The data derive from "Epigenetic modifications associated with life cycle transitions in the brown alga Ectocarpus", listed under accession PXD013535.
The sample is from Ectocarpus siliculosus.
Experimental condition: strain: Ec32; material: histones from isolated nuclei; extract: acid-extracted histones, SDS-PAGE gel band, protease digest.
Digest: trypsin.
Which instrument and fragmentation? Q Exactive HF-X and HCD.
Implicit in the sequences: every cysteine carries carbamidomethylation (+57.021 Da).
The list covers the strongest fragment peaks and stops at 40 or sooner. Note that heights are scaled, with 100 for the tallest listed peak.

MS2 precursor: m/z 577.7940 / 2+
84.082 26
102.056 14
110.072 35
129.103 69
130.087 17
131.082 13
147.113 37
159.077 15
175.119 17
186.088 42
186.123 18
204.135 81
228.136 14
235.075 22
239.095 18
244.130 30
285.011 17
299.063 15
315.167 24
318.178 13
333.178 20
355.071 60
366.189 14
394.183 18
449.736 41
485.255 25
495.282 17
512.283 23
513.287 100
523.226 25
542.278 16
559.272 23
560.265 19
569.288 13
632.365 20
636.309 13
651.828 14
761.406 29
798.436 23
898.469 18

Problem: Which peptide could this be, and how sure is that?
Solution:
1) ANAHELSVEGK - 99%

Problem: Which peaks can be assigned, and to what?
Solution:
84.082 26 Imm-K-NH3
102.056 14 Imm-E
110.072 35 Imm-H
129.103 69 y1-H2O+
130.087 17 y1-NH3+
131.082 13 unknown
147.113 37 y1+
159.077 15 unknown
175.119 17 unknown
186.088 42 b2+
186.123 18 y2-H2O+
204.135 81 y2+
228.136 14 unknown
235.075 22 unknown
239.095 18 unknown
244.130 30 unknown
285.011 17 unknown
299.063 15 unknown
315.167 24 y3-H2O+
318.178 13 unknown
333.178 20 y3+
355.071 60 unknown
366.189 14 a4+
394.183 18 b4+
449.736 41 y8++
485.255 25 y9++
495.282 17 unknown
512.283 23 unknown
513.287 100 unknown
523.226 25 b5+
542.278 16 y10++
559.272 23 unknown
560.265 19 unknown
569.288 13 precursor-NH3++
632.365 20 y6+
636.309 13 b6+
651.828 14 unknown
761.406 29 y7+
798.436 23 unknown
898.469 18 y8+